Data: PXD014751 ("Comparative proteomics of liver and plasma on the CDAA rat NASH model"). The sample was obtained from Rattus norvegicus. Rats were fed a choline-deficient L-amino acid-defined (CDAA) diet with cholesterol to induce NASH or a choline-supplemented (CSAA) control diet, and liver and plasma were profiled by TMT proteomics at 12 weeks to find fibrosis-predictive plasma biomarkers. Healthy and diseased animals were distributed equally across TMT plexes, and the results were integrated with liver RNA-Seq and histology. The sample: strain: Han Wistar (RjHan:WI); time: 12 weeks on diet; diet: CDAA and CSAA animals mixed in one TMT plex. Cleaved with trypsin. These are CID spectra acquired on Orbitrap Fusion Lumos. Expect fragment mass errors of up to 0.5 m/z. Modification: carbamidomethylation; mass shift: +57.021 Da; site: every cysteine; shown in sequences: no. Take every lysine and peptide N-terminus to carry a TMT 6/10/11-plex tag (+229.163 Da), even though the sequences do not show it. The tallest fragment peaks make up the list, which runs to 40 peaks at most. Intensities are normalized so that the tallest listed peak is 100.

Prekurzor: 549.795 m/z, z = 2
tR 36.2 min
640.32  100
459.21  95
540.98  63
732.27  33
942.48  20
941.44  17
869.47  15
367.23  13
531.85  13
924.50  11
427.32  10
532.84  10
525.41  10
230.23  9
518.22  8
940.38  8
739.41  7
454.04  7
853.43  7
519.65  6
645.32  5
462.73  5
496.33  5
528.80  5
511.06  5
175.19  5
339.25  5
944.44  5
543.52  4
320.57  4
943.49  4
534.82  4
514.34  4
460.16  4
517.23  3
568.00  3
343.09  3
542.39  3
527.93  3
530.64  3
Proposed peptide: HSADVNAR (secure, 99%)
Mods: only the fixed ones
Elemental formula: C42[13C]4H76N15[15N]O15
Monoisotopic mass: 1097.5781 Da
Explained intensity: 70%
Bond coverage: 7 of 7
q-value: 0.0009
Precursor neutral mass: 1097.575 Da
Stretches of unproven order: none
Fragment annotation:
mz,ion
175.19,y1 +R
459.21,y4 +VNA
230.23,y4²⁺
645.32,y6 +AD
732.27,y7 +S
367.23,b1 +H
525.41,b3 +SA
640.32,b4 +D
739.41,b5 +V
853.43,b6 +N
427.32,b6²⁺
924.50,b7 +A
343.09,y3-NH3
339.25,a1
540.98,p-H2O²⁺
460.16,y4 M+1